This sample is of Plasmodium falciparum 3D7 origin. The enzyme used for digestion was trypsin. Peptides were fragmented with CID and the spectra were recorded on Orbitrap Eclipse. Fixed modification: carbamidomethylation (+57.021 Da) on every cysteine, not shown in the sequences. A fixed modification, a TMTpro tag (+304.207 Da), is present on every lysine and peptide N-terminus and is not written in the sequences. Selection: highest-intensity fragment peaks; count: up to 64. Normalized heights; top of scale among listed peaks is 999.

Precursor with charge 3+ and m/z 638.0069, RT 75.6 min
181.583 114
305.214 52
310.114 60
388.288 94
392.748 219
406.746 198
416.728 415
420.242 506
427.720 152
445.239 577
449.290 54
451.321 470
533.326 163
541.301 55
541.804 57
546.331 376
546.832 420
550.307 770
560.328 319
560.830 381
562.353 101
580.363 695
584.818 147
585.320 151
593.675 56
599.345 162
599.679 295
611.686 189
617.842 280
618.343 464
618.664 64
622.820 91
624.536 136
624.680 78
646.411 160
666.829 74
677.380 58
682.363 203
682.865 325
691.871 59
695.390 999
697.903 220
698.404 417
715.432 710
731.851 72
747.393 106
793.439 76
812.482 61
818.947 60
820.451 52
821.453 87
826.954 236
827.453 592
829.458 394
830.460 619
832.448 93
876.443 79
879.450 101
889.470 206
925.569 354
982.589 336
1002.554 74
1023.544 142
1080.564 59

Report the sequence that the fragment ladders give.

The precursor has m/z 638.0069 and charge 3+, which gives a neutral mass of 1910.999 Da.

y-ion ladder, read starting at the C-terminus, from H2O plus a proton (19.018):
y1 451.321: +432.303 = K(+304.21)
y2 580.363: +129.042 = E
y3 695.390: +115.027 = D
y4 832.448: +137.058 = H
y5 889.470: +57.022 = G
y6 1002.554: +113.084 = L/I
Mass difference, last y ion to MH+: 909.45 = a gap, left open

b series from the N-terminal end, starting value H+ (1.007):
b1 420.242: +419.235 = D with the terminal +304.21
b2 533.326: +113.084 = L/I
b3 646.411: +113.085 = L/I
b 1023.544: +377.133 = a gap, left open
b 1080.564: +57.020 = G

Across the two ladders, b 646.411 to the complement of y 1002.554: 264.05 = a gap, left open

That gives DLL[gap 264.05]LGHDEK; these steps do not settle the rest. Any L could be I.

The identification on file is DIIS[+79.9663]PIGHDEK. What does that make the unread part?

264.05 Da is S[+79.9663]P, whose residues add up to 264.051.
The whole peptide comes to 1911.000 Da, against 1910.999 measured.

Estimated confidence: almost certain, 99%
Marked peaks: 305.21 intact tag | 310.11 GHD internal | 416.73 y(4)++ | 420.24 b(1)+ | 445.24 y(5)++ | 451.32 y(1)+ | 533.33 b(2)+ | 541.30 y(7)-H2O++ | 541.80 y(7)-H2O++ 13C | 550.31 y(7)++ | 560.33 b(8)-H3PO4++ | 560.83 b(8)-H3PO4++ 13C | 562.35 y(2)-H2O+ | 580.36 y(2)+ | 584.82 y(8)-H3PO4++ | 585.32 y(8)-H3PO4++ 13C | 617.84 b(9)-H3PO4++ | 646.41 b(3)+ | 666.83 b(9)++ | 677.38 y(3)-H2O+ | 682.36 b(10)-H3PO4++ | 682.87 b(10)-H3PO4++ 13C | 695.39 y(3)+ | 697.90 y(10)-H3PO4++ | 715.43 b(4)-H3PO4+ | 812.48 b(5)-H3PO4+ | 832.45 y(4)+ | 889.47 y(5)+ | 925.57 b(6)-H3PO4+ | 982.59 b(7)-H3PO4+ | 1002.55 y(6)+ | 1023.54 b(6)+ | 1080.56 b(7)+